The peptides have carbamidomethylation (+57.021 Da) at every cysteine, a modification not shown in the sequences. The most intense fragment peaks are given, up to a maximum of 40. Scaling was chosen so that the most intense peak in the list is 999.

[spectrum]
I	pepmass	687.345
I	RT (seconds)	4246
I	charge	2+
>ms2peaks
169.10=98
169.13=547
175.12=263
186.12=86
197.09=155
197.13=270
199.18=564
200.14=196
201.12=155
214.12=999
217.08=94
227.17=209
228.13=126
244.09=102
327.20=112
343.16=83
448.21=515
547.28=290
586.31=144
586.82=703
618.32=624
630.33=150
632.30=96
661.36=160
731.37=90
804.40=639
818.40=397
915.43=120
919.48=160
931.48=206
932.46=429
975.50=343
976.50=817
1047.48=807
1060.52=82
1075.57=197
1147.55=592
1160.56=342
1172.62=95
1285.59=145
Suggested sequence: VNIDQWAVGSER
Confidence: confident, 99%
Modified residues: none; Elemental formula: C59H92N18O20; Calculated mass: 1372.6735 Da; Explained intensity: 49%; Cleavages seen: 8 of 11; Protein match: RRM domain-containing protein (AXG93_4324s1470, A0A176W012); Residues: 124-135; Taxon: Marchantia polymorpha; Measured neutral mass: 1372.675 Da; Stretches of unproven order: V1-N2, G9-E11
Assignments:
214.12 → b2
1047.48 → y9
804.40 → y7
618.32 → y6
448.21 → y4
932.46 → y8
1160.56 → y10
547.28 → y5
175.12 → y1
200.14 → internal-NI-CO
197.09 → b2-NH3
228.13 → internal-NI
915.43 → y8-NH3
327.20 → b3
244.09 → internal-DQ
217.08 → internal-SE
186.12 → a2
343.16 → internal-NID

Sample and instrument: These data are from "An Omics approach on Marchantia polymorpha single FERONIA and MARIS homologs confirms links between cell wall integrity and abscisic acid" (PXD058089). Source organism: Marchantia polymorpha. Peptides were produced with trypsin as the protease. Instrument used: Q Exactive Plus. Fragmentation used: HCD.